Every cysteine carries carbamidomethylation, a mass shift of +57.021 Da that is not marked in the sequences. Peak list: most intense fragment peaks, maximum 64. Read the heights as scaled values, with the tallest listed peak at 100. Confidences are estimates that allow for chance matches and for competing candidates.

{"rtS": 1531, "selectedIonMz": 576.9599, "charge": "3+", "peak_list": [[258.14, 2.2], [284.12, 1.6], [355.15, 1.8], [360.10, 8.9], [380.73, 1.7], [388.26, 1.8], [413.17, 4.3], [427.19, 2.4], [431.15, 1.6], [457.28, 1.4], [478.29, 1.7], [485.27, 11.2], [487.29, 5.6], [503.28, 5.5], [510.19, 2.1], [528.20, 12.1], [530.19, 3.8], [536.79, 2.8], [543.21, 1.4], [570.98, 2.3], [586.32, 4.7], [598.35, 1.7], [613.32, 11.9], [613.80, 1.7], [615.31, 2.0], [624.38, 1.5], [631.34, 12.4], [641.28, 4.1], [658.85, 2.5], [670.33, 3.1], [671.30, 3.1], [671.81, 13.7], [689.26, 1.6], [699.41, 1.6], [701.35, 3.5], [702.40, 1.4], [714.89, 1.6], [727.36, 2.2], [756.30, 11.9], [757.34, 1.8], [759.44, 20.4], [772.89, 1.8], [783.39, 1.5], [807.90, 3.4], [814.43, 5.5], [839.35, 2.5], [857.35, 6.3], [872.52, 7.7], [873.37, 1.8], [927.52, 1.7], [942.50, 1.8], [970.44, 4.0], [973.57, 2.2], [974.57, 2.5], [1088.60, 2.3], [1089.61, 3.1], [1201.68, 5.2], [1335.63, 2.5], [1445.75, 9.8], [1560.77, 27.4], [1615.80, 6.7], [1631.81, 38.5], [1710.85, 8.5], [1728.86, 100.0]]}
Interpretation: PADEDIDTLKQDLQK
Confidence: 0.99
Close rivals: nothing close
PTMs: none | Elemental formula: C73H121N19O29 | Precursor mass error: +0.1 ppm | Matched intensity: 76% | Cleavages seen: 12 of 14 | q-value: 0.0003 | Specificity: one end was not made by the enzyme | Order not fixed by the main ion series: L13-K15
Labelled peaks:
p: 1728.86
y14: 1631.81
y13: 1560.77
y6: 759.44
y5: 631.34
b5: 528.20
b7: 756.30
y4-H2O: 485.27
y12: 1445.75
int DED: 360.10
y7: 872.52
b8: 857.35
y8^2: 487.29
y4: 503.28
y10: 1201.68
b4: 413.17
b6: 641.28
b9: 970.44
y14-NH3^2: 807.90
b12^2: 671.30
y9 isotope: 1089.61
y8 isotope: 974.57
y11^2: 658.85
b8-H2O: 839.35
y9: 1088.60
y2-NH3: 258.14
y8: 973.57
b5-H2O: 510.19
y3: 388.26
y8-H2O^2: 478.29
b11^2: 613.80
b3: 284.12
b14-NH3^2: 783.39

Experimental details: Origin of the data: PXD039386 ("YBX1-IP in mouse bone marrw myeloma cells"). This sample is of Mus musculus origin. Sample details: material: bone marrow myeloma cells; treatment: immunoprecipitation with anti-YBX1 antibody; extract: YBX1 immunoprecipitate, in-gel trypsin digest. Digestion enzyme: trypsin. MS2 spectra: CID, acquired on Q Exactive HF.